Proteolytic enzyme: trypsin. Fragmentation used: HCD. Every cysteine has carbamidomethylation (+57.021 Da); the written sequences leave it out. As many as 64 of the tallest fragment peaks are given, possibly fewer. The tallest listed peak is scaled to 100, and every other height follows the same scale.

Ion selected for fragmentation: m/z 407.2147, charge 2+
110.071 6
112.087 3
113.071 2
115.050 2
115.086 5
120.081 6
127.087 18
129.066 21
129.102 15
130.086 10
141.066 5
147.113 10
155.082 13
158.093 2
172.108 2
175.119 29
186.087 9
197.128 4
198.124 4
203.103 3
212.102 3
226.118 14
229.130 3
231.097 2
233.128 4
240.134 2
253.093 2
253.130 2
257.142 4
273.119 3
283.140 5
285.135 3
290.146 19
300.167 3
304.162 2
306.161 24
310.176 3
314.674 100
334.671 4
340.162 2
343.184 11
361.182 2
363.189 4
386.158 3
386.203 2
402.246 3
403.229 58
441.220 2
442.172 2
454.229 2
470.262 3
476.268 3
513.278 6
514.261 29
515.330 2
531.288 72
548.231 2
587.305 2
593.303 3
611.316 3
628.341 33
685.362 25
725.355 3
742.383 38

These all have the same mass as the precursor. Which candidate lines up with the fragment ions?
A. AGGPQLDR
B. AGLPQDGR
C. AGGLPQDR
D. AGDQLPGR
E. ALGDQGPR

A, sequence AGGPQLDR.

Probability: 0.99
Assignments: 175.12 -> y1+, 290.15 -> y2+, 403.23 -> y3+, 531.29 -> y4+, 628.34 -> y5+, 314.67 -> y5++, 685.36 -> y6+, 343.18 -> y6++, 742.38 -> y7+, 129.07 -> b2+, 186.09 -> b3+, 283.14 -> b4+, 273.12 -> y2-NH3+, 386.20 -> y3-NH3+, 513.28 -> y4-H2O+, 514.26 -> y4-NH3+, 257.14 -> y4-H2O++, 611.32 -> y5-NH3+, 306.16 -> y5-NH3++, 334.67 -> y6-NH3++, 725.36 -> y7-NH3+, 158.09 -> a3+, 115.05 -> int(GG), 127.09 -> int(GP-CO), 155.08 -> int(GP), 198.12 -> int(PQ-CO), 212.10 -> int(GGP), 226.12 -> int(PQ), 340.16 -> int(GGPQ), 454.23 -> int(PQLD), 112.09 -> imm R-NH3